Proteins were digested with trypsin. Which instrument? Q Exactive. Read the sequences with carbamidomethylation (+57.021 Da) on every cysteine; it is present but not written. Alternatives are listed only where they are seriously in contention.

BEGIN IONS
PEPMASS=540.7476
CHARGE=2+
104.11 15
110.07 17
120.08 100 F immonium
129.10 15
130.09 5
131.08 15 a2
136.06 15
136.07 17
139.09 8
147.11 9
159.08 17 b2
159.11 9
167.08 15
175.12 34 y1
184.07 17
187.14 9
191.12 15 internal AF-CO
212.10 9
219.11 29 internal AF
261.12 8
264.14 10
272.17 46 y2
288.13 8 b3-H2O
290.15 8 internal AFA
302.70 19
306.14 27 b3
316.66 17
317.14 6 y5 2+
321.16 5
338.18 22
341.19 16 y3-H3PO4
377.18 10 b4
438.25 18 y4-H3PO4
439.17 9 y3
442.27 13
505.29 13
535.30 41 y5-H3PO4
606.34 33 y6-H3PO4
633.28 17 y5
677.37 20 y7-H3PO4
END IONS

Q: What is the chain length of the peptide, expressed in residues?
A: Residues: 10.

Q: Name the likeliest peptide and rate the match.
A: SAFAAPPS(+79.97)PR (confident, 99%)

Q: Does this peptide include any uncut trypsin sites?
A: None.

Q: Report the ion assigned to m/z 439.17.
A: The annotation at m/z 439.17 is y3, which stands for the last 3 residues (SPR), charge 1+.